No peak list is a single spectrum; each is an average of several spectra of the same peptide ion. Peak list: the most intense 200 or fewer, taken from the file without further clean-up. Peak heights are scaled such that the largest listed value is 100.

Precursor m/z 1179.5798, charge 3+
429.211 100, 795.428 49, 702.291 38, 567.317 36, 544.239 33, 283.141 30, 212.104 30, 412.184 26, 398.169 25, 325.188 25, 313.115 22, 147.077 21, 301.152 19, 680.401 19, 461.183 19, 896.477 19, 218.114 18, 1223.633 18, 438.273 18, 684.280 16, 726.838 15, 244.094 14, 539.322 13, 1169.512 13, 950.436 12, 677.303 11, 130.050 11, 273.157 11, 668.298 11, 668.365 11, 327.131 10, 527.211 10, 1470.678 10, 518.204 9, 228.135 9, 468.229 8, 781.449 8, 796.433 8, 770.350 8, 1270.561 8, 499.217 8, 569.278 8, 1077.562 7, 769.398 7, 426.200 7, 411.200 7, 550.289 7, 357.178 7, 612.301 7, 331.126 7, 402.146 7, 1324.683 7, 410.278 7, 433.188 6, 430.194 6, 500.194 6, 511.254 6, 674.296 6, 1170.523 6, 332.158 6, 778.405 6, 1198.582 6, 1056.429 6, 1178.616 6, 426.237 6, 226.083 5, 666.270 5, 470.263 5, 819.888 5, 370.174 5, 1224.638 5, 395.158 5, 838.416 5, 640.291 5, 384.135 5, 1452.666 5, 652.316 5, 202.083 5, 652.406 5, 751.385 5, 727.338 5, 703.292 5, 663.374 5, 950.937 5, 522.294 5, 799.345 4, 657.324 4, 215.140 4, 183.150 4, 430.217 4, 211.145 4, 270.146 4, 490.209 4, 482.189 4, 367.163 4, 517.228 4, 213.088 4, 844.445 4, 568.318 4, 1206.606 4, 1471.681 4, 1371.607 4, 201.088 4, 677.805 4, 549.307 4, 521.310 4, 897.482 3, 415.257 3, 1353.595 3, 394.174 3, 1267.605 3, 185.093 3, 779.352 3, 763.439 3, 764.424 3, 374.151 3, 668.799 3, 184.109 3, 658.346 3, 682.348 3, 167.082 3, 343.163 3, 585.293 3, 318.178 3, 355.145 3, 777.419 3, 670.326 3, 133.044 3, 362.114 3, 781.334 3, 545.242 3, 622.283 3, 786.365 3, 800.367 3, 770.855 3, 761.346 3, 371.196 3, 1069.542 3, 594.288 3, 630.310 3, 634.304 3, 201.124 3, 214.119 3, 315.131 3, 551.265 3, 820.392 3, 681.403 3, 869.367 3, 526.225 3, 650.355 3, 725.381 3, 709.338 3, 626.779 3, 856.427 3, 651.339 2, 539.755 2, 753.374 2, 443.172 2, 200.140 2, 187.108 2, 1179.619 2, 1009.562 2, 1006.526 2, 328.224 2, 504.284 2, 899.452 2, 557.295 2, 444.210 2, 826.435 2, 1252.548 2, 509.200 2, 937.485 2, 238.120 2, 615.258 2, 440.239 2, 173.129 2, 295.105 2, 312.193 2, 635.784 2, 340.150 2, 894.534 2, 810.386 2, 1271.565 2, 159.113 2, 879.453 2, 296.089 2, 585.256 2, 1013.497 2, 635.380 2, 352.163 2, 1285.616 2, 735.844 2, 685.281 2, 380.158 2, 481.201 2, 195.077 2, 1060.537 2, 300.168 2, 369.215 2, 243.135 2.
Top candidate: SGGVC(cam)GPSPPC(cam)ITTVSVNESLLTPLNLEIDPNAQ [99%]
Elemental formula: C150H246N40O54S2
Theoretical neutral mass: 3535.7175 Da
Share of listed intensity explained: 65%
Residues whose order the peaks leave open: S1-G3, P10-C11, S16-L22, P24-L25
Peak annotations: 429.211 (y4) | 702.291 (b8) | 567.317 (internal PLNLE) | 544.239 (y5) | 283.141 (b4-H2O) | 212.104 (internal PN) | 412.184 (y4-NH3) | 398.169 (internal DPNA) | 325.188 (internal PLN) | 313.115 (internal NES-H2O) | 147.077 (y1) | 301.152 (b4) | 680.401 (internal PLNLEI) | 461.183 (b5) | 218.114 (y2) | 1223.633 (y11) | 438.273 (internal PLNL) | 684.280 (b8-H2O) | 244.094 (internal NE) | 1169.512 (b12) | 130.050 (y1-NH3) | 273.157 (a4) | 327.131 (internal DPN) | 527.211 (y5-NH3) | 1470.678 (b15) | 518.204 (b6) | 228.135 (internal LN) | 468.229 (internal PPC(cam)I) | 1270.561 (b13) | 569.278 (internal PPC(cam)IT) | 411.200 (y4-H2O) | 357.178 (internal NLE) | 331.126 (internal NES) | 402.146 (internal C(cam)GPS) | 1324.683 (y12) | 433.188 (a5) | 430.194 (internal SVNE) | 500.194 (b6-H2O) | 674.296 (a8) | 1170.523 (b12 iso1) | 332.158 (y3) | 1056.429 (b11) | 426.237 (internal TPLN) | 226.083 (internal NE-H2O) | 470.263 (internal LNLE) | 1224.638 (y11 iso1) | 640.291 (y6-NH3) | 1452.666 (b15-H2O) | 652.316 (internal PSPPC(cam)I) | 202.083 (b3) | 703.292 (b8 iso1) | 799.345 (b9) | 657.324 (y6) | 215.140 (internal IT) | 183.150 (internal PL-CO) | 430.217 (y4 iso1) | 211.145 (internal PL) | 490.209 (a6) | 213.088 (internal DP) | 568.318 (internal PLNLE iso1) | 1206.606 (y11-NH3) | 1471.681 (b15 iso1) | 1371.607 (b14) | 201.088 (y2-NH3) | 415.257 (internal ITTV) | 1353.595 (b14-H2O) | 185.093 (internal PS) | 374.151 (internal GGVC(cam)) | 184.109 (internal PN-CO) | 167.082 (internal PS-H2O) | 343.163 (internal VNE) | 355.145 (internal PPC(cam)) | 670.326 (internal PPC(cam)ITT) | 133.044 (imm C(cam)) | 781.334 (b9-H2O) | 545.242 (y5 iso1) | 786.365 (y7) | 201.124 (internal TV) | 214.119 (internal VN) | 315.131 (y3-NH3) | 681.403 (internal PLNLEI iso1) | 526.225 (y5-H2O) | 443.172 (b5-H2O) | 200.140 (internal LN-CO) | 187.108 (internal VS) | 328.224 (internal LLT) | 899.452 (y8) | 444.210 (internal NESL) | 1252.548 (b13-H2O) | 615.258 (b7) | 173.129 (internal TV-CO) | 312.193 (internal LTP) | 1271.565 (b13 iso1) | 159.113 (internal VS-CO) | 1013.497 (y9) | 685.281 (b8-H2O iso1) | 243.135 (internal LE)

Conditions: Organism of origin: Homo sapiens. Fragmented by HCD.